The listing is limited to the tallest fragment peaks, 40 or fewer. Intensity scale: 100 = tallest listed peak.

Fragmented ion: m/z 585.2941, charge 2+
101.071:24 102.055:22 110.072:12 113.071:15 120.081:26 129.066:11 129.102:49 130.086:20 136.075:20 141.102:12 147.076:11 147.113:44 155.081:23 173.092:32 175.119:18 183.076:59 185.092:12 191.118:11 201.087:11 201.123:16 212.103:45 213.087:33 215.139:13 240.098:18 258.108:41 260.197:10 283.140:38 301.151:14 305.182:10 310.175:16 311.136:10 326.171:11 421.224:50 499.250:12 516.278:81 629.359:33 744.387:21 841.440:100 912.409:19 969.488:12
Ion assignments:
  101.07 internal AG-CO
  102.06 a1
  129.07 internal AG
  129.10 y1-H2O
  130.09 y1-NH3
  147.11 y1
  173.09 a2
  183.08 b2-H2O
  185.09 internal PD-CO
  201.09 b2
  212.10 internal PN
  213.09 internal PD
  240.10 b3-H2O
  258.11 b3
  283.14 internal PNA
  305.18 y3
  311.14 b4-H2O
  326.17 internal PDL
  421.22 y8(2+)
  499.25 y5-NH3
  516.28 y5
  629.36 y6
  744.39 y7
  841.44 y8
Proposed peptides:
1. EAGAPDLPNASK | confident, 99%
Mods: none | Theoretical neutral mass: 1168.5724 Da | Matched intensity: 76% | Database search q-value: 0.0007 | Species: Chlorella vulgaris | Measured neutral mass: 1168.574 Da | Residues the ladder does not order: E1-A2, P8-N9, A10-S11

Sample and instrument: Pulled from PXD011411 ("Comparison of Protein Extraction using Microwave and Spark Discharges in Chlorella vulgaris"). Sample: Chlorella vulgaris. Conditions of this sample: material: whole cells; treatment: spark discharge; extract: pellet; time: directly processed. Proteolysis: trypsin. For these measurements the instrument was Q Exactive and fragmentation was done by HCD.